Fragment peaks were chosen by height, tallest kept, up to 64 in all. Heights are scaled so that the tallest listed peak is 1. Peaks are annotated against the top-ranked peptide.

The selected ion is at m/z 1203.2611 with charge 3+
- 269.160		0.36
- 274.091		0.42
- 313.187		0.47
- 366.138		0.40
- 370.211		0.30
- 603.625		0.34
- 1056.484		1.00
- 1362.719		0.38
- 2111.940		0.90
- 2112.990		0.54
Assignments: 269.160 y2; 370.211 y3; 2111.940 y18; 1056.484 y18++; 313.187 b3
Ranked matches:
1. VVNLNGELGDSWIVPLDNLTKDDLDEEEDTHL 60%
Observed mass: 3606.761 Da

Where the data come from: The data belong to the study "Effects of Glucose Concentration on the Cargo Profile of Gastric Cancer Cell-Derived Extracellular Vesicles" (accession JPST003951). The biological material was derived from Mus musculus. Conditions of this sample: strain: GAN-KP gastric cancer cells; material: extracellular vesicles from conditioned medium. Digestion was done with trypsin. Measurements were performed with Q Exactive as the instrument.